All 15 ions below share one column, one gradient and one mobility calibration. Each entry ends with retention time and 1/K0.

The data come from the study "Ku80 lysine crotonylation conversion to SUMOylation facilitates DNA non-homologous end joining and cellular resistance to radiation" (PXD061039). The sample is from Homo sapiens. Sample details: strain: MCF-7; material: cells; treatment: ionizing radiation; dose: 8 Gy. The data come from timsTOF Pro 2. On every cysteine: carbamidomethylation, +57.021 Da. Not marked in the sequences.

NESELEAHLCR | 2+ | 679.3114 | 12.2 min | 0.994
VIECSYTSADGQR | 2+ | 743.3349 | 9.7 min | 0.995
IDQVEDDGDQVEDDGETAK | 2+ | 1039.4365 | 16.1 min | 1.162
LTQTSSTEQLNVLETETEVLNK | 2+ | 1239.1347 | 60.2 min | 1.312
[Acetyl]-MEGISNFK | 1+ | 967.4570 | 43.6 min | 1.234
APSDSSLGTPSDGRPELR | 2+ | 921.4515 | 16.0 min | 1.105
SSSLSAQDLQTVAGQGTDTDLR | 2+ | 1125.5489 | 41.7 min | 1.225
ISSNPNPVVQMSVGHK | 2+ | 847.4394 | 21.3 min | 1.087
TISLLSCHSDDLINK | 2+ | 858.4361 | 38.4 min | 1.150
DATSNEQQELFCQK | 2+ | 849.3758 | 23.5 min | 1.074
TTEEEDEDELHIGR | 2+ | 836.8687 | 16.5 min | 1.067
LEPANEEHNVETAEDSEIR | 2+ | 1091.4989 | 21.0 min | 1.220
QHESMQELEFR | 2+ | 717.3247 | 18.6 min | 0.997
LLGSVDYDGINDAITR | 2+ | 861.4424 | 51.3 min | 1.094
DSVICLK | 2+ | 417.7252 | 20.7 min | 0.764